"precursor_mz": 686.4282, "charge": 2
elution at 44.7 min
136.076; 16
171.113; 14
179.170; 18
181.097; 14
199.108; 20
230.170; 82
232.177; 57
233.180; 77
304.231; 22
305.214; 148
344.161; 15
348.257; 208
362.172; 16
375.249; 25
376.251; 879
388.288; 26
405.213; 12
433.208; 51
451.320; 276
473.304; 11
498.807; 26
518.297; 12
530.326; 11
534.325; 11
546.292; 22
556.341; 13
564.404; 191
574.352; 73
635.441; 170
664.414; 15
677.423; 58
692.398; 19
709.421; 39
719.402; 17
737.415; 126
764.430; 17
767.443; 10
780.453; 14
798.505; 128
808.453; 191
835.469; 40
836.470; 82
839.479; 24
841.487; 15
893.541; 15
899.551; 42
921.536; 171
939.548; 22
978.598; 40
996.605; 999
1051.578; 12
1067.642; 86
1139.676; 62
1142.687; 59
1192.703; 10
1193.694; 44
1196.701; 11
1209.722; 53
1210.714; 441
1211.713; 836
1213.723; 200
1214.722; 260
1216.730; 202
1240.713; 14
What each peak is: 996.605: y6, 376.251: b1, 451.320: y1, 348.257: a1, 808.453: b5, 564.404: y2, 921.536: b6, 635.441: y3, 305.214: whole tag, 798.505: y4, 737.415: b4, 574.352: b3, 677.423: precursor-H2O^2, 433.208: int. PTYA, 899.551: y5, 978.598: y6-H2O, 709.421: a4, 498.807: y6^2, 546.292: int. PTYAL, 199.108: int. PT, 719.402: b4-H2O, 136.076: imm. Y, 362.172: int. PTY, 893.541: a6, 344.161: int. PTY-H2O, 780.453: a5, 171.113: int. PT-CO, 181.097: int. PT-H2O, 556.341: b3-H2O, 473.304: b2
Candidate: [TMTpro]-APTYALK[TMTpro] - firm
PTMs: a TMTpro tag on the N-terminus and a TMTpro tag on K7 | Mass error: -0.0 ppm | Explained intensity: 58% | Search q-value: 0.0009 | Organism: Mus musculus | Measured neutral mass: 1370.842 Da

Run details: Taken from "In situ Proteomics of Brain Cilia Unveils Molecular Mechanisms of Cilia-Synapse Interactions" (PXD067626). Origin (species): Mus musculus. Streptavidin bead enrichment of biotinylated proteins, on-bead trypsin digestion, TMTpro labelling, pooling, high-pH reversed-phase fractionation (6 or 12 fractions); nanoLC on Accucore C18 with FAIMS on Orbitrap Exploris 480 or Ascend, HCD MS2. Proteolysis: trypsin. The experiment used HCD for fragmentation.